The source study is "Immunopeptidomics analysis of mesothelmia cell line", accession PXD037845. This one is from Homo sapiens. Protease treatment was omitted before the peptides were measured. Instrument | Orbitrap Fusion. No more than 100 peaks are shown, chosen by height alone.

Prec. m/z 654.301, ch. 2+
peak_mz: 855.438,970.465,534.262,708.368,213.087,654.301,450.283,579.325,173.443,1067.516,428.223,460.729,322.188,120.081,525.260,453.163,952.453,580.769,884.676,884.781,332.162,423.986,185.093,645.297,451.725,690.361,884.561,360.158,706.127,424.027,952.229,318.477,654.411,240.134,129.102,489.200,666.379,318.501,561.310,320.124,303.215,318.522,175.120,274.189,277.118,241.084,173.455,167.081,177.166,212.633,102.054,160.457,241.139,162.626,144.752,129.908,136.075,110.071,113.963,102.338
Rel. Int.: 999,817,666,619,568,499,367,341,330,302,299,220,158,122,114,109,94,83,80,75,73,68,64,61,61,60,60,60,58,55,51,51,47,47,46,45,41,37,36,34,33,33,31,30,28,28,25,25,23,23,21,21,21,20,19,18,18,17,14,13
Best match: [Gln->pyro-Glu]-QEPDFEEKRF [almost certain]
Formula: C59H82N14O20; Theoretical neutral mass: 1306.5830 Da; Matched intensity: 77%; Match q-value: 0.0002; Source protein: Zinc finger CCCH domain-containing protein 18 (ZC3H18, Q86VM9); Species: Homo sapiens; Precursor neutral mass: 1306.587 Da; Residues the ladder does not order: Q1-E2, R9-F10
Fragment ions:
E immonium	102.054
F immonium	120.081
a2	213.087
b2	241.084
int(FE)	277.118
b3-H2O	320.124
y2	322.188
int(PDF)	360.158
y6 2+	428.223
y3	450.283
b4	453.163
int(EPDF)	489.200
y8-H2O 2+	525.260
y8 2+	534.262
y4-H2O	561.310
y4	579.325
p-H2O 2+	645.297
p 2+	654.301
y5-H2O	690.361
y5	708.368
y6	855.438
y7-H2O	952.453
y7	970.465
y8	1067.516